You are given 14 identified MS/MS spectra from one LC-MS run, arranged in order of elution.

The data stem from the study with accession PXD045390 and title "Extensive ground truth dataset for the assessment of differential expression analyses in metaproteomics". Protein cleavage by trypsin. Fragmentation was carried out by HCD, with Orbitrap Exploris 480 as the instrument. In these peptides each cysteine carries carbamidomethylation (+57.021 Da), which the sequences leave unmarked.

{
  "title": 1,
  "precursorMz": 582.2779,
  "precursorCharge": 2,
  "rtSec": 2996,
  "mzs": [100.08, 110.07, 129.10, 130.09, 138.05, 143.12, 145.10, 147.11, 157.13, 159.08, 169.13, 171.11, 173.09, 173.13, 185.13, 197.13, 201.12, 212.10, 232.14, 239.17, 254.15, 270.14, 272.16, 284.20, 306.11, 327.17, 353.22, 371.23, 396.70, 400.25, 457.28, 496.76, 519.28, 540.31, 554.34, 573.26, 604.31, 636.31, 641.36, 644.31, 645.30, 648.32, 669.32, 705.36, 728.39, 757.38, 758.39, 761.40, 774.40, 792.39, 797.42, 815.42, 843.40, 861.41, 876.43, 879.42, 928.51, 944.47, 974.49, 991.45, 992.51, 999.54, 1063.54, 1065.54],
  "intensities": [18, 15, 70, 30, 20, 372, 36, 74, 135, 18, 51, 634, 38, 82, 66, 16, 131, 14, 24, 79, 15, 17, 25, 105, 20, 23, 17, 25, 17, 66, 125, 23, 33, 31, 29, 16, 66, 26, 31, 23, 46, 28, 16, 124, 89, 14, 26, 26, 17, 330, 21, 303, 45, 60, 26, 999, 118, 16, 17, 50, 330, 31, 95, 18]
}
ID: ATDDLEGDVTK (0.90)
Residues the ladder does not order: A1-T2, G7-T10
Labelled peaks: y1-H2O 129.10, y1-NH3 130.09, a2 145.10, y1 147.11, b2 173.09, y5 519.28, parent-H2O^2 573.26, y6 648.32, y7 761.40, y8 876.43, y9 991.45
Likely also present: VAISSTM[+15.9949]GPGVK/2 at m/z 581.81, with b2 171.11, b3 284.20, b4 371.23, y4 400.25, y5 457.28, y6 604.31, y7 705.36, y8 792.39, y9 879.42, y10 992.51, y11 1063.54

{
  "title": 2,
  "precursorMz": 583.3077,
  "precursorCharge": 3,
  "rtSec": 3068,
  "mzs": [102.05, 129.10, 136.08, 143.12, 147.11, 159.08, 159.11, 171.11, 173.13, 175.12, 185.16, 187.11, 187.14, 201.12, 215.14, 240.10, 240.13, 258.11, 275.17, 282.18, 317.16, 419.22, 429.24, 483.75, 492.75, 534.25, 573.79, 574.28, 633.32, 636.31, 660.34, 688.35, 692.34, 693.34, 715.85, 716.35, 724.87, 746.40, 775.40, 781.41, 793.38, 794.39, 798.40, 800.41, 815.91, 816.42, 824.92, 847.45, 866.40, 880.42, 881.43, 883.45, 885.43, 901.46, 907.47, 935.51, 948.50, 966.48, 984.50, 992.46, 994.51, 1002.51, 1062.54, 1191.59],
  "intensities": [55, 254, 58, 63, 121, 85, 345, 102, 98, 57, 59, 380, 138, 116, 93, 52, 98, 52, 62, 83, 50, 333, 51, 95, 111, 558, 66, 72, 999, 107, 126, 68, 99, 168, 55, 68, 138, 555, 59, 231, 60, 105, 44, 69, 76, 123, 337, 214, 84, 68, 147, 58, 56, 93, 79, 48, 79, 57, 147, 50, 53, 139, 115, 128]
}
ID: VSIEKENTTIVDGSGAK (0.99)
Residues the ladder does not order: G13-S14, G15-A16
Labelled peaks: imm E 102.05, y1-H2O 129.10, y1 147.11, a2 159.11, b2 187.11, internal TI-CO 187.14, y2-NH3 201.12, internal TI 215.14, y3 275.17, b3-H2O 282.18, y7^2 317.16, y5 419.22, b4 429.24, b9-H2O^2 492.75, y6 534.25, y7 633.32, y13^2 660.34, y14-H2O^2 715.85, y14-NH3^2 716.35, y14^2 724.87, y8 746.40, y15^2 781.41, b7 800.41, y16-H2O^2 815.91, y16-NH3^2 816.42, y16^2 824.92, y9 847.45, b8-H2O 883.45, b8 901.46, y10 948.50, b9-H2O 984.50, b9 1002.51, y11 1062.54, y12 1191.59

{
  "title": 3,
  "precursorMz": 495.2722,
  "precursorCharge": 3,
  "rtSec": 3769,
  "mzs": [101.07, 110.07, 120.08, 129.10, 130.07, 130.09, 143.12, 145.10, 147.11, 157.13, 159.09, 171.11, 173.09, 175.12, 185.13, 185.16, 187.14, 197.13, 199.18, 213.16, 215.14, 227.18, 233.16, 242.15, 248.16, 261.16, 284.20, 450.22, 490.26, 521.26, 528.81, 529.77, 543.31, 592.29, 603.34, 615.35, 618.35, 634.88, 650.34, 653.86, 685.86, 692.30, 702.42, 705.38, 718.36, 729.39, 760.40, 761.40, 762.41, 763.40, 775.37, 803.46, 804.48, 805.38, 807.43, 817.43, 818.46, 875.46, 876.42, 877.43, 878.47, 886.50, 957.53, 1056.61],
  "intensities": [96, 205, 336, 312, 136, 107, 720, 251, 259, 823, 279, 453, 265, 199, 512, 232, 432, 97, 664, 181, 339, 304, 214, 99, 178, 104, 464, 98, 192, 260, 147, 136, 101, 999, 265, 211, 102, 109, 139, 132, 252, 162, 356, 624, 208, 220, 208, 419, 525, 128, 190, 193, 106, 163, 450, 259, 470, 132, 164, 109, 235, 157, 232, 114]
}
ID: LALQHIQGDITM[+15.9949]K (0.90)
Residues the ladder does not order: L3-Q4, H5-Q7, G8-M12
Labelled peaks: imm Q 101.07, imm H 110.07, y1-H2O 129.10, y1-NH3 130.09, y1 147.11, a2 157.13, b2 185.13, y9-NH3^2 521.26, y9^2 529.77, y11^2 650.34, y12-CH4SO^2 653.86, y12^2 685.86, b7 804.48
Likely also present: GILIAASDTK/2 at m/z 494.79, with b2 171.11, y2 248.16, b3 284.20, y4 450.22, y6 592.29, y7 705.38, y8 818.46

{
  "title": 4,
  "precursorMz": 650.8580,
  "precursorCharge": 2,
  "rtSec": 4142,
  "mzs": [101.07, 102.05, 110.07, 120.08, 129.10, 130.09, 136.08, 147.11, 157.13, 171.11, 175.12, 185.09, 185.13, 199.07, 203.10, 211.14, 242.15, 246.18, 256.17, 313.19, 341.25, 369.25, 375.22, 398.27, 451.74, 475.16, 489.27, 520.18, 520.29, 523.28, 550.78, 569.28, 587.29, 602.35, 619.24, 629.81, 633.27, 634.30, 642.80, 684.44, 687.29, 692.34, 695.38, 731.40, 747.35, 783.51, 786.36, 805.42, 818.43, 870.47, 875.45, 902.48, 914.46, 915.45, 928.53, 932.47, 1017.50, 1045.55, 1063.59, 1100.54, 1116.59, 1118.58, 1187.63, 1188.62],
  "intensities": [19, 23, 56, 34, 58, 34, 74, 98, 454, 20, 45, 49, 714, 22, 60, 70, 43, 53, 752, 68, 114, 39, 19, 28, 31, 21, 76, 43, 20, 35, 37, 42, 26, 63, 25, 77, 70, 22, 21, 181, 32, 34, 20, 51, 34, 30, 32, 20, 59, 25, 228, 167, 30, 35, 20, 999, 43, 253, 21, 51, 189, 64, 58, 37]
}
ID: LAALGGSEINEVK (0.99)
Residues the ladder does not order: none
Labelled peaks: imm E 102.05, y1-H2O 129.10, y1-NH3 130.09, y1 147.11, a2 157.13, internal LG 171.11, b2 185.13, internal ALG 242.15, y2 246.18, b3 256.17, internal AALG 313.19, a4 341.25, b4 369.25, y3 375.22, y4 489.27, y10^2 523.28, y5 602.35, y6 731.40, y7 818.43, y8 875.45, y9-H2O 914.46, y9 932.47, y10 1045.55, y11 1116.59, y12 1187.63

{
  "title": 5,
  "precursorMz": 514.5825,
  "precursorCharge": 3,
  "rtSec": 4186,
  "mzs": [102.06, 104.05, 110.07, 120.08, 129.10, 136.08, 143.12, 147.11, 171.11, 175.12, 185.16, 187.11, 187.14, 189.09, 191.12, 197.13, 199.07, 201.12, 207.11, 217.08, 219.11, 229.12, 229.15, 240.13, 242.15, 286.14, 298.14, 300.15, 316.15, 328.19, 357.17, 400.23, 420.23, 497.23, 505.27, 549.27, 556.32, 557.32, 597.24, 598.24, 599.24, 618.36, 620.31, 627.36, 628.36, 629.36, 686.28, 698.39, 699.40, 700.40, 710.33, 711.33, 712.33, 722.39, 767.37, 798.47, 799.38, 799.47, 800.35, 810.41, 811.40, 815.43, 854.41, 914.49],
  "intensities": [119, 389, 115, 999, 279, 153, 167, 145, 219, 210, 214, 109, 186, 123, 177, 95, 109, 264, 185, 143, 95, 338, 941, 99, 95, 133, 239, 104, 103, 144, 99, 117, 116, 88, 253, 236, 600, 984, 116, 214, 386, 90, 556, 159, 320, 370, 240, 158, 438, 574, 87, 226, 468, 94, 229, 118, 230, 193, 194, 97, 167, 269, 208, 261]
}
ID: MEKEGLSFAECLK (0.99)
Residues the ladder does not order: M1-L6, C11-L12
Labelled peaks: imm E 102.06, imm M 104.05, imm F 120.08, y1-H2O 129.10, y1 147.11, y3 420.23, y4 549.27, y5 620.31, y6 767.37, y7 854.41

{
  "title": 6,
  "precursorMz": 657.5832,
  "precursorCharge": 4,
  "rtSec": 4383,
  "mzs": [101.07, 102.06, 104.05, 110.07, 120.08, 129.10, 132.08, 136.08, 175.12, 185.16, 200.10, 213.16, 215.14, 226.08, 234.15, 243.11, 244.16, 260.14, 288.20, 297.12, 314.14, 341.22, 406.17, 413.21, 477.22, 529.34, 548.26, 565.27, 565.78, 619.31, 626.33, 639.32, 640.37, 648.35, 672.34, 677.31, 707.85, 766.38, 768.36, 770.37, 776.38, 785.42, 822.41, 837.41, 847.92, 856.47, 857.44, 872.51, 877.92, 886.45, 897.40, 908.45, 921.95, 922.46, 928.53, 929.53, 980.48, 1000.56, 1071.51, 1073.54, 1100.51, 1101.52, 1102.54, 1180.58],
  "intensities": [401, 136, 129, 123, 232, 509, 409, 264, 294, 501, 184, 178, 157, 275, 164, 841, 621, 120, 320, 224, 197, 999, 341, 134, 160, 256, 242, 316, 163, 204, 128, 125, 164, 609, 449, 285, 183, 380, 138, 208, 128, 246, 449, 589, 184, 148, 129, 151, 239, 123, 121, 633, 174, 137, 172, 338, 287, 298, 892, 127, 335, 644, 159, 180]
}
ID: MKPESVIAQGTAPHTVGFVEAQDSK (0.99)
Residues the ladder does not order: M1-K2, P3-V6, G10-A12, P13-H14, T15-V16, G17-F18, Q22-D23, S24-K25
Labelled peaks: imm Q 101.07, imm E 102.06, imm M 104.05, imm H 110.07, imm F 120.08, y1-H2O 129.10, y2 234.15, b2 260.14, internal PESV 413.21, y4 477.22, y5 548.26, b6 672.34, y6 677.31, y13^2 707.85, b15-NH3^2 766.38, y7 776.38, b7 785.42, y16^2 822.41, b8 856.47, y17-NH3^2 877.92, y17^2 886.45, y18^2 921.95, y9 980.48, y11 1180.58
Likely also present: NQYAAFESDLR/2 at m/z 657.30, with y1 175.12, b2 243.11, y2 288.20, b3 406.17, y5 619.31, y7 837.41, y8 908.45, y9 1071.51

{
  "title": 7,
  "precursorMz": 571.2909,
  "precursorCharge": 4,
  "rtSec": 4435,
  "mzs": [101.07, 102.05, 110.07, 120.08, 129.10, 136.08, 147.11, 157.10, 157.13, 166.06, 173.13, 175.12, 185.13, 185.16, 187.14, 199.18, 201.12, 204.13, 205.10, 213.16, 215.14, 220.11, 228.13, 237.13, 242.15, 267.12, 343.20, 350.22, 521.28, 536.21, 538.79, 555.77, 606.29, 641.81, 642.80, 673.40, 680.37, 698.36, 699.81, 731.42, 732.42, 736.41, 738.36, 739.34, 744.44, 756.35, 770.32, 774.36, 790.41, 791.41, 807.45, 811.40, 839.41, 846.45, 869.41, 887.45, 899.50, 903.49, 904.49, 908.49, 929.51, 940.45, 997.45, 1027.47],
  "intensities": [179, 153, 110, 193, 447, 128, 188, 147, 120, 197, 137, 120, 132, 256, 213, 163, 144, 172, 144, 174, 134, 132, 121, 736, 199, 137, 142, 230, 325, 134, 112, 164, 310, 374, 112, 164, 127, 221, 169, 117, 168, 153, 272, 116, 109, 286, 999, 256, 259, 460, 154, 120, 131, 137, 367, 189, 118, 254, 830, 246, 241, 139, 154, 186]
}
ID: EAKQESTILATLQVPHGCDGK (0.99)
Residues the ladder does not order: E1-T7, Q13-V14, P15-H16, G17-D19
Labelled peaks: imm Q 101.07, a1 102.05, imm H 110.07, y1-H2O 129.10, y1 147.11, y2 204.13, internal TLQ 343.20, y5 536.21, y10^2 555.77, y11^2 606.29, y12^2 641.81, y13^2 698.36, b7-H2O 756.35, y7 770.32, b7 774.36, b8 887.45, y9 997.45
Likely also present: LSEMYADLAK/2 at m/z 570.78, with b2 201.12, y6 680.37, y7 811.40, y8 940.45, y9 1027.47

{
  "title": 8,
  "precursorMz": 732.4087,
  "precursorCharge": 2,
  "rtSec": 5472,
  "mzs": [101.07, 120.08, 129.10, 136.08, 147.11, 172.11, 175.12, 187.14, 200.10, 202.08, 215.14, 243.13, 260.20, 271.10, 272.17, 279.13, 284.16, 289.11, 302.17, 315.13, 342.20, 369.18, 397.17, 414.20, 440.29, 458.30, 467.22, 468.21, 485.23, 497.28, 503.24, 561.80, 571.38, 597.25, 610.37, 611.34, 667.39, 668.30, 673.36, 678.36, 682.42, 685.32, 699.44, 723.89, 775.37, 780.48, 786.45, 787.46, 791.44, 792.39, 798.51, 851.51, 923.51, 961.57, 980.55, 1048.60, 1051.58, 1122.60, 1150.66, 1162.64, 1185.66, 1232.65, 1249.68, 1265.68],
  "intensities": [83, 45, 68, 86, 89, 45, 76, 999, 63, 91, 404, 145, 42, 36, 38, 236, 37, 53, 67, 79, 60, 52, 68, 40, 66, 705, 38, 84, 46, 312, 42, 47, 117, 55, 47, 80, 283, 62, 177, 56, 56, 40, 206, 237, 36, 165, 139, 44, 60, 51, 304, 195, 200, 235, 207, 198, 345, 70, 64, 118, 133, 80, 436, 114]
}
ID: TLSNSYVQIPTIK (0.99)
Residues the ladder does not order: T1-L2, P10-T11
Labelled peaks: imm Q 101.07, y1-H2O 129.10, imm Y 136.08, y1 147.11, a2 187.14, internal SN 202.08, b2 215.14, y2 260.20, internal SNS-H2O 271.10, b3-H2O 284.16, internal SNS 289.11, b3 302.17, y4-H2O 440.29, y4 458.30, b5-H2O 485.23, b5 503.24, y5 571.38, y6-NH3 682.42, y6 699.44, parent-NH3^2 723.89, y7 798.51, y8 961.57, y9 1048.60, y10 1162.64, y11-NH3 1232.65, y11 1249.68
Likely also present: QADVAEALGIPQPR/2 at m/z 732.89, with y1 175.12, b2 200.10, y2 272.17, b3 315.13, b4 414.20, y4 497.28, y5 610.37, b7 685.32, y8 851.51, y9 980.55, y10 1051.58, y11 1150.66, y12 1265.68

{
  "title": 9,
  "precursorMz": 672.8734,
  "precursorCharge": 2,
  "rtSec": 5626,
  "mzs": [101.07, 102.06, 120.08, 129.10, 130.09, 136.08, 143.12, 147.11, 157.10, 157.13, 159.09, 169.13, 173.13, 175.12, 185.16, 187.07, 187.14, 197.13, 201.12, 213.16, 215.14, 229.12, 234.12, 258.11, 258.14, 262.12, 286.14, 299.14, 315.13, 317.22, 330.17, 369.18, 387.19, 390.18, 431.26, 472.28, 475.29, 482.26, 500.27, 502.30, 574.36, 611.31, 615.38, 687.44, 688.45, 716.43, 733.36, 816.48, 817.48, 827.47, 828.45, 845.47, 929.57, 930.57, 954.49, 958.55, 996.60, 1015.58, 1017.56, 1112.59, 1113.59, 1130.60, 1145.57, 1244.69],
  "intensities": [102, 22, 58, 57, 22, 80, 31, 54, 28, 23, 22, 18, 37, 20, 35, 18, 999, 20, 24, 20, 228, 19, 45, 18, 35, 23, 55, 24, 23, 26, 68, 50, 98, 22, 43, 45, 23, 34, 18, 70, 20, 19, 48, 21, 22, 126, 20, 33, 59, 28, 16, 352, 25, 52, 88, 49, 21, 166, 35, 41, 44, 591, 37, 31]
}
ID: TIDGIETLANGIK (0.99)
Residues the ladder does not order: T1-I2, G11-I12
Labelled peaks: imm E 102.06, y1-H2O 129.10, y1-NH3 130.09, y1 147.11, a2 187.14, b2-H2O 197.13, internal ID-CO 201.12, b2 215.14, internal ID 229.12, y3 317.22, b3 330.17, b4-H2O 369.18, b4 387.19, y4 431.26, a5 472.28, b5-H2O 482.26, b5 500.27, y5 502.30, b6-H2O 611.31, y6 615.38, y7 716.43, y8-H2O 827.47, y8-NH3 828.45, y8 845.47, y9 958.55, y10 1015.58, y11-H2O 1112.59, y11-NH3 1113.59, y11 1130.60
Likely also present: VGEQLELVNLTK/2 at m/z 671.88, with b2 157.10, b3 286.14, y4 475.29, y5 574.36, y6 687.44, y7 816.48, y8 929.57

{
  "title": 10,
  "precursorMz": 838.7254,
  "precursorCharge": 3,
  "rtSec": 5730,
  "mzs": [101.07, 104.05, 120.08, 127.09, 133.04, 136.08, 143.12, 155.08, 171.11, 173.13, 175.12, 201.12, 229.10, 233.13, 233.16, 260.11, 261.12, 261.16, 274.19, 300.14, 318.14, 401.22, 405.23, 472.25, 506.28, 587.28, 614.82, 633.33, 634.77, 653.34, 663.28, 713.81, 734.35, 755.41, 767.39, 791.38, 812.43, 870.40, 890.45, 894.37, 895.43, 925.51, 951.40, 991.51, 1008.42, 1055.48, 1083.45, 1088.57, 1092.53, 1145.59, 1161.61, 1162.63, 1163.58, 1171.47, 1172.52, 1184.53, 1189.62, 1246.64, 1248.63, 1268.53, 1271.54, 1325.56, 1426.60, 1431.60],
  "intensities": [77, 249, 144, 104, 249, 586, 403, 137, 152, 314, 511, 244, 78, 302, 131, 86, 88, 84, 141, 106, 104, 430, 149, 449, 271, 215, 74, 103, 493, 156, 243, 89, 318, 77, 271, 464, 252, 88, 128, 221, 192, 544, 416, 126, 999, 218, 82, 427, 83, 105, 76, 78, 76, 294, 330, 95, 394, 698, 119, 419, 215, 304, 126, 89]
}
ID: AVGADRIELYTGPYGGCFDAPER (0.99)
Residues the ladder does not order: A1-V2, G3-E8, P21-E22
Labelled peaks: imm F 120.08, internal GP-CO 127.09, imm C(cam) 133.04, imm Y 136.08, a2 143.12, internal GP 155.08, b2 171.11, y1 175.12, internal PY-CO 233.13, internal PY 261.12, internal GPY 318.14, y3 401.22, y4 472.25, y5 587.28, b12-H2O^2 614.82, y11^2 634.77, y12^2 663.28, y13^2 713.81, y6 734.35, b8 812.43, y7 894.37, b9 925.51, y8 951.40, y9 1008.42, b10 1088.57, y10 1171.47, y21^2 1172.52, b11 1189.62, b12 1246.64, y11 1268.53, y12 1325.56, y13 1426.60

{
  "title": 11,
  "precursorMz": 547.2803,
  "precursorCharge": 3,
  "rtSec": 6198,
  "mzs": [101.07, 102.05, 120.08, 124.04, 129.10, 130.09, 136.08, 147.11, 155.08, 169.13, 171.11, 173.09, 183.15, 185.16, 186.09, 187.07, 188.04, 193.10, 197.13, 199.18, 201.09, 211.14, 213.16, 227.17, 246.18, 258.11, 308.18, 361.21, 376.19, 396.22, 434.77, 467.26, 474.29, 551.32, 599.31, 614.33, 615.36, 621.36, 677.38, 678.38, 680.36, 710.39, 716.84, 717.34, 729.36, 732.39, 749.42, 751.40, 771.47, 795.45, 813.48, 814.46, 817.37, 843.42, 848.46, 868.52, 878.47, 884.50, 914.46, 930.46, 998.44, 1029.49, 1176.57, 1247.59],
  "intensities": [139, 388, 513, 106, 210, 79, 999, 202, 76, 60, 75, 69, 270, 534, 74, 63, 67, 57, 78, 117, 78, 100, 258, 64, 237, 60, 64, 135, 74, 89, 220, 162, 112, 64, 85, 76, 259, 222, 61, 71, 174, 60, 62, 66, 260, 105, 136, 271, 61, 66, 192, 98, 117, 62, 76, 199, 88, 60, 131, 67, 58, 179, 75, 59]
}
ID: LVEAEGYEQFLDVK (0.99)
Residues the ladder does not order: L1-V2, E3-G6, Y7-E8
Labelled peaks: imm Q 101.07, imm E 102.05, imm F 120.08, y1-H2O 129.10, y1-NH3 130.09, imm Y 136.08, y1 147.11, a2 185.16, b2 213.16, y2 246.18, internal AEG 258.11, y3 361.21, internal FLD 376.19, y4 474.29, b6 599.31, y5 621.36, y6-NH3 732.39, y6 749.42

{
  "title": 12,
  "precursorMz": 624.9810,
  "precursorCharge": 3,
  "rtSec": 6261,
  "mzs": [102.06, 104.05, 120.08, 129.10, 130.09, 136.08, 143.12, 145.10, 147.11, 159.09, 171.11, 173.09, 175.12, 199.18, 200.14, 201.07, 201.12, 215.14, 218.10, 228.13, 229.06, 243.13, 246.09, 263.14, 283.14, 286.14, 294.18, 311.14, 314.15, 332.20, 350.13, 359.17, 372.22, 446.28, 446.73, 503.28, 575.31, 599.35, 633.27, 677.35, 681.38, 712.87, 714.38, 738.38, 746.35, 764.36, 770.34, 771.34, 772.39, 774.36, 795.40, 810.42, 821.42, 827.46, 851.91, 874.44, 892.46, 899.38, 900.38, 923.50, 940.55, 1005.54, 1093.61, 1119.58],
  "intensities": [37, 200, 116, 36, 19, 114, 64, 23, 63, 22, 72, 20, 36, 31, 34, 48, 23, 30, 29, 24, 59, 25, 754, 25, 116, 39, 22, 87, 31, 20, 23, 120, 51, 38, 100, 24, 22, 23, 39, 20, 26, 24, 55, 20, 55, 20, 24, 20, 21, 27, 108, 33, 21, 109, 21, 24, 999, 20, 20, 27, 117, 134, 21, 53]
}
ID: VADYAEMGLLEHLAGQR (0.90)
Residues the ladder does not order: V1-A2, E6-M7, G8-L9, H12-Q16
Labelled peaks: imm E 102.06, imm M 104.05, imm Y 136.08, a2 143.12, b2 171.11, y1 175.12, b3 286.14, y12^2 677.35, y6 681.38, y13^2 712.87, y7 810.42, y15^2 851.91, y8 923.50, y10 1093.61
Likely also present: MNLPGYEWLK/2 at m/z 625.81, with y1 147.11, b2 246.09, b3 359.17, y3 446.28, y5 738.38, y6 795.40, y7 892.46, y8 1005.54, y9 1119.58

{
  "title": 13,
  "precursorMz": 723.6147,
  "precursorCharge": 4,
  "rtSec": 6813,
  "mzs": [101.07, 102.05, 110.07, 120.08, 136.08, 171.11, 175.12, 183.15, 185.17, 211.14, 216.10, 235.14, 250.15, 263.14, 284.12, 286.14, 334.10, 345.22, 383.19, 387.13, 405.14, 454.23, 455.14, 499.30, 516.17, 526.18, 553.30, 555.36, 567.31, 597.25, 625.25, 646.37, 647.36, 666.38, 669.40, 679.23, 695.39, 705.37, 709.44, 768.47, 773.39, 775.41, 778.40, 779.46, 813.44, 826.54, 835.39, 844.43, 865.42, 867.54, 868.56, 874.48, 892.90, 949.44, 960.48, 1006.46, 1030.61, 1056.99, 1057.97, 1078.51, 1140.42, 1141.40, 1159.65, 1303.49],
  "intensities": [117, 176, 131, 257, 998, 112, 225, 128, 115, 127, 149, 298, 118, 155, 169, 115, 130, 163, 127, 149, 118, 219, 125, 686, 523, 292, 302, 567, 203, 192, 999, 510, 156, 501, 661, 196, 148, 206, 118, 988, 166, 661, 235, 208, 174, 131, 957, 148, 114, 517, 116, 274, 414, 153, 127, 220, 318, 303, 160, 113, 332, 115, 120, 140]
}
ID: LPADVAVITNIDPEHLDHYGNFDAVR (0.90)
Residues the ladder does not order: L1-P2, A3-A6, P13-D17, H18-D23, A24-V25
Labelled peaks: imm E 102.05, imm H 110.07, imm F 120.08, imm Y 136.08, y1 175.12, a2 183.15, b2 211.14, internal PAD 284.12, internal ADV 286.14, y3 345.22, internal PADV 383.19, internal PADVA 454.23, internal PADVAV 553.30, b6 567.31, b7 666.38, b8 779.46, y14^2 835.39, y15^2 892.90, y16^2 949.44, y17^2 1006.46, y18^2 1056.99, y9 1078.51
Likely also present: M[+15.9949]CFAVPCEEYVVNPVLAR/3 at m/z 724.01, with b3 455.14, b4 526.18, y5 555.36, b5 625.25, y6 669.40, y7 768.47, y8 867.54, y9 1030.61, b9 1140.42, y10 1159.65

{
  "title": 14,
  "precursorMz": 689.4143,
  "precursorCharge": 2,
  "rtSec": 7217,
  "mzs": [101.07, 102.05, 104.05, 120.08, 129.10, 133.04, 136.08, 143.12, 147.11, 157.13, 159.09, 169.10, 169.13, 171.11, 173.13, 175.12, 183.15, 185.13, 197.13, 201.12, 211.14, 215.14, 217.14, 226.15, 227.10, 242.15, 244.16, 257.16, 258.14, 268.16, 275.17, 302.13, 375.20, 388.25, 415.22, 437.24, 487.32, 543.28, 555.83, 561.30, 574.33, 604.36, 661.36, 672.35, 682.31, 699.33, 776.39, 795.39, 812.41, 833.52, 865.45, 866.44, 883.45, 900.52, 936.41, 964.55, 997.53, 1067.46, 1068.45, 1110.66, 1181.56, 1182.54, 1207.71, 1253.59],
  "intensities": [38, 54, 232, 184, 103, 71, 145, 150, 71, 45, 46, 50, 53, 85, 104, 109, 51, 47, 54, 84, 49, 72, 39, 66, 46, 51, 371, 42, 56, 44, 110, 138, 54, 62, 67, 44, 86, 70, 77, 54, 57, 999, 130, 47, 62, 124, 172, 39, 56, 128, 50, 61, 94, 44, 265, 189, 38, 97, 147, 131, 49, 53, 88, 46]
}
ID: AVPPLELGLLMPK (0.99)
Residues the ladder does not order: A1-V2, P4-L5, E6-L10
Labelled peaks: imm E 102.05, imm M 104.05, y1-H2O 129.10, a2 143.12, y1 147.11, b2 171.11, y2-H2O 226.15, y2 244.16, b3 268.16, y3 375.20, internal PPLE 437.24, y10^2 555.83, y11^2 604.36, y8 900.52, y10 1110.66, y11 1207.71
Likely also present: QLGDEGVLALMCDSTNALR/3 at m/z 688.34, with y1 175.12, b2 242.15, y5 574.33, y6 661.36, b7 699.33, y7 776.39, b8 812.41, b9 883.45, y8 936.41, y9 1067.46